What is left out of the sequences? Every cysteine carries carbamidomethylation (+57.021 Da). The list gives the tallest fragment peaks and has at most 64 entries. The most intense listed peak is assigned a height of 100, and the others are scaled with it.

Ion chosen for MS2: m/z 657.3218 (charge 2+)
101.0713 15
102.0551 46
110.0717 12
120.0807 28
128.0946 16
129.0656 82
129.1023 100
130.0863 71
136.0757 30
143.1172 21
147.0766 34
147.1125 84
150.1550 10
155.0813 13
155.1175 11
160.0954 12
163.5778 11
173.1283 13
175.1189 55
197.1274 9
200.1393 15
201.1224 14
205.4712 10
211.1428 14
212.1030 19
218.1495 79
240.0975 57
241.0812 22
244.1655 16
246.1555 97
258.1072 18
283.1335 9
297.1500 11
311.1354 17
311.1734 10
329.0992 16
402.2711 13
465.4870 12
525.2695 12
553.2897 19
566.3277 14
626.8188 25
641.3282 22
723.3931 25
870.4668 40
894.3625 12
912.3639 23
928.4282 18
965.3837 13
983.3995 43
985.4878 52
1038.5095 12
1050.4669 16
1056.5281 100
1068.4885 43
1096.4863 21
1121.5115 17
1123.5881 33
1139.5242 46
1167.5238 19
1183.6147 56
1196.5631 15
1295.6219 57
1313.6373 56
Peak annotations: y1+ +K (147.1125) | y2+ +A (218.1495) | y4+ +AL (402.2711) | y5+ +E(na) (553.2897) | y7+ +AV (723.3931) | y8+ +F (870.4668) | y9+ +D (985.4878) | y10+ +A (1056.5281) | b2+ +EQ (258.1072) | b8+ (912.3639) | b9+ +A (983.3995) | b10+ +L (1096.4863) | b11+ +A (1167.5238) | y1-H2O+ (129.1023) | y1-NH3+ (130.0863) | y2-H2O+ (200.1393) | y2-NH3+ (201.1224) | y10-H2O+ (1038.5095) | b2-H2O+ (240.0975) | b2-NH3+ (241.0812) | b3-H2O+ (311.1354) | b8-H2O+ (894.3625) | b9-H2O+ (965.3837) | a1+ (102.0551) | a10+ (1068.4885) | a11+ (1139.5242) | imm Q (101.0713) | imm F (120.0807)
Match: EQADFAVEALAK, carrying a sodium ion in place of a proton (+21.982 Da) at an undetermined site
Confidence in the match: 90%
Precursor neutral mass: 1312.629 Da

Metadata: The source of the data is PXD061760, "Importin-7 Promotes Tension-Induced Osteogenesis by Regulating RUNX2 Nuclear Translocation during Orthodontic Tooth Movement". Species sampled: Rattus norvegicus. Experimental condition: material: bone marrow mesenchymal stem cells (lysate); pull-down: IgG control; extract: immunoprecipitate. Digested with trypsin. Instrument of acquisition: Q Exactive. Fragment peaks have been charge-reduced to 1+ wherever their charge could be determined.